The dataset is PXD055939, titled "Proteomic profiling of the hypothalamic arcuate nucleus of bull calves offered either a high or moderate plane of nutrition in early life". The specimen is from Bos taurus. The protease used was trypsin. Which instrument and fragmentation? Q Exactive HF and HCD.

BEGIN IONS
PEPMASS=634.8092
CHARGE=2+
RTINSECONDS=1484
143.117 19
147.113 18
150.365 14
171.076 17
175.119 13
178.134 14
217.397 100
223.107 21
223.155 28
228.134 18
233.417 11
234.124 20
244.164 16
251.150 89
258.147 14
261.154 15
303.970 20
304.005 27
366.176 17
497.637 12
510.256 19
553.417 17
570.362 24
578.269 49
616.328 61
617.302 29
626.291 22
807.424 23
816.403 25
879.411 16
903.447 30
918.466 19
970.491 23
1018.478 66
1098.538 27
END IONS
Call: LHDSPLTDENK (confidence 0.99)
Modified residues: none
Elemental formula: C53H85N15O21
Calculated mass: 1267.6044 Da
Explained intensity: 39%
Protein match: N-alpha-acetyltransferase 15, NatA auxiliary subunit (NAA15, A0AAA9RY84)
Residues: 659-669
Residues whose order the peaks leave open: P5-D8
Assigned peaks:
147.113,y_1
223.155,a_2
251.150,b_2
261.154,y_2
366.176,b_3
578.269,y_10(2+)
626.291,precursor-NH3(2+)
816.403,y_7
879.411,b_8
903.447,y_8
1018.478,y_9